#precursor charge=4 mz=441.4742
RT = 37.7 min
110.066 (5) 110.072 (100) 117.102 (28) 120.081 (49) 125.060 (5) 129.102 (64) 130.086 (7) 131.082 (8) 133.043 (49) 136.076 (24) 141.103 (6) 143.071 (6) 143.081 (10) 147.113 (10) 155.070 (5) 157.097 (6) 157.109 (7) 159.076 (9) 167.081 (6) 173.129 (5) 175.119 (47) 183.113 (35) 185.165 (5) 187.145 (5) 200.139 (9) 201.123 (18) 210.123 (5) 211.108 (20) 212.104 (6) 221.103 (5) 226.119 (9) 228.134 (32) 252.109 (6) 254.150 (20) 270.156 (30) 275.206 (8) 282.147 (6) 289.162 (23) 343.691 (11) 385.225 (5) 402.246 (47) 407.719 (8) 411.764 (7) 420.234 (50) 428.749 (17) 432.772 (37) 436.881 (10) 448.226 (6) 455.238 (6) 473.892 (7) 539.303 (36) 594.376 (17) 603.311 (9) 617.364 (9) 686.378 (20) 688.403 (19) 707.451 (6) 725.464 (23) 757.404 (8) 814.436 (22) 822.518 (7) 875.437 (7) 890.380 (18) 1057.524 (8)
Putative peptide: VQVQHNNEGAFHLNR (high)
Modified residues: none | Elemental formula: C75H115N27O23 | Calculated mass: 1761.8659 Da | Share of listed intensity explained: 45% | Cleavages seen: 10 of 14 | Precursor neutral mass: 1761.868 Da | Order not fixed by the main ion series: V1-Q2, V3-Q4, H5-N6, N7-E8
Marked peaks:
110.066 (5)[?] 110.072 (100)[Imm-H] 117.102 (28)[?] 120.081 (49)[Imm-F] 125.060 (5)[?] 129.102 (64)[?] 130.086 (7)[?] 131.082 (8)[?] 133.043 (49)[?] 136.076 (24)[?] 141.103 (6)[?] 143.071 (6)[?] 143.081 (10)[?] 147.113 (10)[?] 155.070 (5)[?] 157.097 (6)[?] 157.109 (7)[y1-H2O] 159.076 (9)[?] 167.081 (6)[?] 173.129 (5)[?] 175.119 (47)[y1] 183.113 (35)[?] 185.165 (5)[?] 187.145 (5)[?] 200.139 (9)[a2] 201.123 (18)[?] 210.123 (5)[b2-H2O] 211.108 (20)[b2-NH3] 212.104 (6)[?] 221.103 (5)[?] 226.119 (9)[?] 228.134 (32)[b2] 252.109 (6)[HN internal] 254.150 (20)[?] 270.156 (30)[y4++] 275.206 (8)[?] 282.147 (6)[?] 289.162 (23)[y2] 343.691 (11)[y5++] 385.225 (5)[y3-NH3] 402.246 (47)[y3] 407.719 (8)[y7++] 411.764 (7)[?] 420.234 (50)[?] 428.749 (17)[?] 432.772 (37)[?] 436.881 (10)[y11+++] 448.226 (6)[?] 455.238 (6)[?] 473.892 (7)[?] 539.303 (36)[y4] 594.376 (17)[?] 603.311 (9)[?] 617.364 (9)[?] 686.378 (20)[y5] 688.403 (19)[?] 707.451 (6)[?] 725.464 (23)[?] 757.404 (8)[y6] 814.436 (22)[y7] 822.518 (7)[?] 875.437 (7)[?] 890.380 (18)[?] 1057.524 (8)[y9]

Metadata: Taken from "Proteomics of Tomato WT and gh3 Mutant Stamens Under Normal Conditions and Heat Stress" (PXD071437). Source organism: Solanum lycopersicum. The sample: strain: Micro-Tom; material: stamens from 10 mm floral buds. Digested with trypsin. Measurements were performed with Q Exactive as the instrument.